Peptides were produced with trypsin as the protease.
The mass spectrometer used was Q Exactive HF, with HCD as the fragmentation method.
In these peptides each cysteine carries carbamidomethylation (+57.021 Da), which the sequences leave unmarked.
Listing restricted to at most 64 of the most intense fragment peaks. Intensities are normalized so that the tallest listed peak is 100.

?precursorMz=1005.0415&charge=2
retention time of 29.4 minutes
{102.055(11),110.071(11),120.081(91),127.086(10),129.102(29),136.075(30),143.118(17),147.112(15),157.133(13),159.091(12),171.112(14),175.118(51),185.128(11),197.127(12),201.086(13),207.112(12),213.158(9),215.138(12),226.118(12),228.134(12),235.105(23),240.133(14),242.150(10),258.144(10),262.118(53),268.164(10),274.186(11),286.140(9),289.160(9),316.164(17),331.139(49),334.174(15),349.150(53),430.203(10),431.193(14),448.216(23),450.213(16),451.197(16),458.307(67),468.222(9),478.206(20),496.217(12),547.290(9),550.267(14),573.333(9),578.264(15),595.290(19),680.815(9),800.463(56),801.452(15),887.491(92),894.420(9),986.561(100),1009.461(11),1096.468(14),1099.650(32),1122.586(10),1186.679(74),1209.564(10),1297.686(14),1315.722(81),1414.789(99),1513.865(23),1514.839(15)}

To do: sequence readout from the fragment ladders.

At charge 2+, a precursor m/z of 1005.0415 gives a neutral mass of 2008.068 Da.

From the C-terminus, the y series, with water plus one proton (19.018) as its origin:
y1 175.118: +156.100 = R
y2 274.186: +99.068 = V
y4 458.307: +184.121 = a mass that would fit A + L/I
y5 573.333: +115.026 = D
y(n) 800.463: +227.130 = a mass that would fit A + R, or L/I + N, or Q + V
y(n) 887.491: +87.028 = S
y(n) 986.561: +99.070 = V
y(n) 1099.650: +113.089 = L/I
y(n) 1186.679: +87.029 = S
y(n) 1315.722: +129.043 = E
y(n) 1414.789: +99.067 = V
y(n) 1513.865: +99.076 = V
What is left from the last y ion to MH+: 495.21 = a gap of unknown composition

b series, read from the N-terminus, starting from a proton (1.007):
b2 262.118: +261.111 = a mass that would fit F + N
b3 349.150: +87.032 = S
b4 496.217: +147.067 = F
b5 595.290: +99.073 = V
b(n) 1122.586: +527.296 = a gap of unknown composition

The steps fix {261.111}SFVVESLVS{227.130}D{184.121}VR, where a mass stands for residues that they leave open. L stands for leucine or isoleucine, which have the same mass.

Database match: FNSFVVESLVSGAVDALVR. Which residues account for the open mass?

- FN: calculated 261.111, observed 261.111
- GAV: calculated 227.127, observed 227.130
- AL: calculated 184.121, observed 184.121
Whole peptide: calculated 2008.063 Da, measured 2008.068.

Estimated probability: 0.90
Fragment ions: 102.055: immonium E, 120.081: immonium F, 143.118: int(AV-CO), 157.133: int(AL-CO), 171.112: int(AV), 175.118: y1+, 185.128: int(AL), 207.112: int(SF-CO), 213.158: int(LV), 228.134: int(GAV), 235.105: int(SF), 262.118: b2+, 274.186: y2+, 286.140: int(AVD), 316.164: int(SFV-H2O), 331.139: b3-H2O+, 334.174: int(SFV), 349.150: b3+, 448.216: int(NSFV), 458.307: y4+, 468.222: a4+, 478.206: b4-H2O+, 496.217: b4+, 573.333: y5+, 578.264: b5-NH3+, 595.290: b5+, 800.463: y8+, 887.491: y9+, 986.561: y10+, 1099.650: y11+, 1122.586: b10+, 1186.679: y12+, 1315.722: y13+, 1414.789: y14+, 1513.865: y15+